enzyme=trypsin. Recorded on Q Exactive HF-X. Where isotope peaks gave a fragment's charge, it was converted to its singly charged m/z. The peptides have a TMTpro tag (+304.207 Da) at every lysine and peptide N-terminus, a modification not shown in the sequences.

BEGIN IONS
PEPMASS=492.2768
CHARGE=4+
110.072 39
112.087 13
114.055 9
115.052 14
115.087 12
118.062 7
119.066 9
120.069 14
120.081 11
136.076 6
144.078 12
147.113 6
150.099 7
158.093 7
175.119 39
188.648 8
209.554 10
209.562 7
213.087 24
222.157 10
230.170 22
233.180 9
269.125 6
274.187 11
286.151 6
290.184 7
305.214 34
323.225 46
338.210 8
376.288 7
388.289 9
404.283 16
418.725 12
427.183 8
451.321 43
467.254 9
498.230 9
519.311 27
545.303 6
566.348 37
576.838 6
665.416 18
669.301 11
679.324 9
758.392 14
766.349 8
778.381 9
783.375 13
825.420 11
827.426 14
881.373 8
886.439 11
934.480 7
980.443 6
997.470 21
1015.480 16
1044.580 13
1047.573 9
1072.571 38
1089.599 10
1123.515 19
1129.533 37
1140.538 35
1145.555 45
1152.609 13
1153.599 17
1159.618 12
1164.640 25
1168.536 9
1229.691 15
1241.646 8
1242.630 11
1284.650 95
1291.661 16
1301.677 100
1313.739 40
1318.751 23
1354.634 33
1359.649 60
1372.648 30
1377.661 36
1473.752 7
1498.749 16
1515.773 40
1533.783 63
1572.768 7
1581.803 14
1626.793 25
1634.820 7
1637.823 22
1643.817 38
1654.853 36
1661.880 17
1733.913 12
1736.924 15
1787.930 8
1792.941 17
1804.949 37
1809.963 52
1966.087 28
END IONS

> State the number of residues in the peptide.
A total of 11 residues.

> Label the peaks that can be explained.
112.087 R-NH3 immonium, 305.214 intact tag, 338.210 b3^2, 376.288 a1, 404.283 b1, 427.183 internal PDVD, 451.321 y1, 467.254 b5^2, 498.230 internal ERPD, 519.311 b2, 545.303 b6^2, 566.348 y2, 665.416 y3, 758.392 b10^2, 1072.571 b6-NH3, 1089.599 b6, 1284.650 b8-NH3, 1301.677 b8, 1498.749 b10-NH3, 1515.773 b10, 1966.087 p

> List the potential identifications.
- VDREERPDVDK: 99%

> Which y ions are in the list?
y1, y2 and y3.